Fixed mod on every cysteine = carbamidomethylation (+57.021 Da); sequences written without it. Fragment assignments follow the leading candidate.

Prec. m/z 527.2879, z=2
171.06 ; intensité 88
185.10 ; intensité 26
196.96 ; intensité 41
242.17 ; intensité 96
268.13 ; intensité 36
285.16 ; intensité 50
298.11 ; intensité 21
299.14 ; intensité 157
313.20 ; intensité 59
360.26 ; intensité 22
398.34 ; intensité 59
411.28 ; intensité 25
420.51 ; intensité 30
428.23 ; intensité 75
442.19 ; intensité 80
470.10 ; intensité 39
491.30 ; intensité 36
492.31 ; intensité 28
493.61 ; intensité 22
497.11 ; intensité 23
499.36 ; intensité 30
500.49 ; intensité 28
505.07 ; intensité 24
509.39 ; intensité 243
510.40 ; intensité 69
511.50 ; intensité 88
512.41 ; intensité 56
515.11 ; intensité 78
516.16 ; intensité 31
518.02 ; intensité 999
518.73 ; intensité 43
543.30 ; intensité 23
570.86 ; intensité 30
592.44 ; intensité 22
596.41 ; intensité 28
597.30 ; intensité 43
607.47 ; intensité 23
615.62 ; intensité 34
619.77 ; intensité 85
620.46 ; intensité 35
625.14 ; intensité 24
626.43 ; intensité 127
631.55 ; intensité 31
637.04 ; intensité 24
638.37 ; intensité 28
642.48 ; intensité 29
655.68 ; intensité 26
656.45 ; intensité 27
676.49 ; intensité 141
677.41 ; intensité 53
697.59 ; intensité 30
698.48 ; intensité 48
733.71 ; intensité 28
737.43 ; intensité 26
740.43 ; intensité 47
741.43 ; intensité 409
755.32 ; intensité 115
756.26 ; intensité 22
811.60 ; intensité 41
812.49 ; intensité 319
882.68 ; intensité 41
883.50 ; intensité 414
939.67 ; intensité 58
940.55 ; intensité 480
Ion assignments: 299.14 is y3 +SGK[Label:13C(6)15N(2)], 398.34 is y4 +V, 511.50 is y5 +L, 626.43 is y6 +D, 741.43 is y7 +D, 812.49 is y8 +A, 883.50 is y9 +A, 940.55 is y10 +G, 171.06 is b2 +IG, 242.17 is b3 +A, 313.20 is b4 +A, 428.23 is b5 +D, 543.30 is b6 +D, 656.45 is b7 +L, 755.32 is b8 +V, 638.37 is b7-H2O, 737.43 is b8-H2O, 285.16 is a4, 518.02 is parent-H2O^2, 756.26 is b8 isotope
Call: IGAADDLVSGK[Label:13C(6)15N(2)]
Est. probability: 99%
Other candidates: none close
Modified residues: a heavy SILAC label on K11
Formula: C38[13C]6H76N10[15N]2O17
Calculated mass: 1052.5593 Da
Matched intensity: 65%
Bond coverage: 8 of 10
From protein: DNA mismatch repair protein MutS (mutS, A6QGJ4)
Taxon: Staphylococcus aureus
Stretches of unproven order: S9-K11

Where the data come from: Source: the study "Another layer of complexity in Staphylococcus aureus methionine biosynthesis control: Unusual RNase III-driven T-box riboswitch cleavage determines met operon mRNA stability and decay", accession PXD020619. In terms of species, the sample is from Staphylococcus aureus subsp. aureus str. Newman. Digestion enzyme: trypsin. Peptide fragmentation: CID. Low-resolution MS/MS; allow 0.5 m/z on fragment masses.